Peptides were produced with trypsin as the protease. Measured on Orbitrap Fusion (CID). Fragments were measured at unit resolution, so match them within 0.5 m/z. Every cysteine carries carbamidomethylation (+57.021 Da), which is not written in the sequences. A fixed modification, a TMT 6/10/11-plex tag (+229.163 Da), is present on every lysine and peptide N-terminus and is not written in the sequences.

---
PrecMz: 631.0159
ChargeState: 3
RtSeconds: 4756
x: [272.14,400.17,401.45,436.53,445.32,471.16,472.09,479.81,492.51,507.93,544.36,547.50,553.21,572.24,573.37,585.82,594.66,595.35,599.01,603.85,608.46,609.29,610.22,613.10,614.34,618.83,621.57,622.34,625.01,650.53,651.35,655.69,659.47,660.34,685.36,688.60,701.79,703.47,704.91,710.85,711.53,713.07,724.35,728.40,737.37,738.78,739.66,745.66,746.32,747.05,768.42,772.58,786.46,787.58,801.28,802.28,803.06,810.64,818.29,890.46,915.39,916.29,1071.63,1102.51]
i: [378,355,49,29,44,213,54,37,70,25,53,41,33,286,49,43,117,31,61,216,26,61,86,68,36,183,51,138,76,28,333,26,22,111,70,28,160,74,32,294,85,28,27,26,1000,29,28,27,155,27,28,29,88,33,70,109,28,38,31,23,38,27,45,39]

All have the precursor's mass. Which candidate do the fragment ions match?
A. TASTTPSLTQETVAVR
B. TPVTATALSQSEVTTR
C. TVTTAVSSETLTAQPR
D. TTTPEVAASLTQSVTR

The peptide is TVTTAVSSETLTAQPR (C). Matched fragment ions of the b and y series: 5 for A, 1 for B, 10 for C and 0 for D.

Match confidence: high, 99%
Ion assignments:
- 737.37: b13-18^2
- 272.14: y2
- 400.17: y3
- 651.35: b11-18^2
- 710.85: b12^2
- 572.24: y5
- 603.85: b10^2
- 471.16: y4
- 701.79: b12-18^2
- 746.32: b13^2
- 594.66: y11^2 or b10-18^2
- 660.34: b11^2
- 786.46: y7
- 703.47: b5
- 472.09: y4 iso1
- 573.37: y5 iso1
- 915.39: y8
- 787.58: y7 iso1
- 553.21: b9^2
- 768.42: y7-18
- 916.29: y8 iso1